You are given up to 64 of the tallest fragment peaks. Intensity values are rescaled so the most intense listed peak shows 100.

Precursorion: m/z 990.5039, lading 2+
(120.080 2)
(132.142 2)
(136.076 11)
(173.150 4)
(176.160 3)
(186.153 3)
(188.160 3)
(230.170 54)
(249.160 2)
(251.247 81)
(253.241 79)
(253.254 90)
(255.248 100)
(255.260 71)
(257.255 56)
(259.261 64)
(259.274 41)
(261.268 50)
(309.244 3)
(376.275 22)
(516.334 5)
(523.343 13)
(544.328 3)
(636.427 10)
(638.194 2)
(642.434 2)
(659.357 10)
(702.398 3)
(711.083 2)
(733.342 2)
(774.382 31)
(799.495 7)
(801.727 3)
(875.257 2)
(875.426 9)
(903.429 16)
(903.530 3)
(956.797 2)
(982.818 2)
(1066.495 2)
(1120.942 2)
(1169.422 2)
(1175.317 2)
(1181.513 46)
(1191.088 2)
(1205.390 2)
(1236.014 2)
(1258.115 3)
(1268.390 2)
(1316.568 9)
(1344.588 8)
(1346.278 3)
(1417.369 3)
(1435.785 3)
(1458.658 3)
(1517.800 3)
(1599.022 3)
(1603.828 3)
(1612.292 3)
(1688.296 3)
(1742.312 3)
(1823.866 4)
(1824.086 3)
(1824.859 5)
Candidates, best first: {"(+42.01)-GSK(+229.16)DDEYDYLFK(+229.16)": "99%"}
Mods: acetylation on the N-terminus, a TMT 6/10/11-plex tag on K3 and a TMT 6/10/11-plex tag on K12 | Molecular formula: C85[13C]8H136N16[15N]2O29 | Error: +0.1 ppm | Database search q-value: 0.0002 | Protein: Ras-related protein Rab-11A (MGAL_10B039639, A0A8B6FM48) | Position in protein: 2-13 | Taxon: Mytilus galloprovincialis | Neutral mass: 1978.993 Da | Order not fixed by the main ion series: G1-K3
Peaks accounted for: 120.08 [F immonium], 136.08 [Y immonium], 230.17 [tag ion], 376.28 [y1], 516.33 [a3], 523.34 [y2], 544.33 [b3], 636.43 [y3], 659.36 [b4], 774.38 [b5], 799.50 [y4], 875.43 [a6], 903.43 [b6], 1066.50 [b7], 1181.51 [b8], 1344.59 [b9]

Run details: The origin of the sample is Mytilus galloprovincialis. Recorded for this sample: material: oocytes; multiplexed conditions: seawater control, DMSO 1.5 M, ethylene glycol 1.5 M, each cryoprotectant with flash freezing or monitored slow freezing; fraction: 3. The peptides come from proteins digested with trypsin. Instrument for these spectra: LTQ Orbitrap Elite.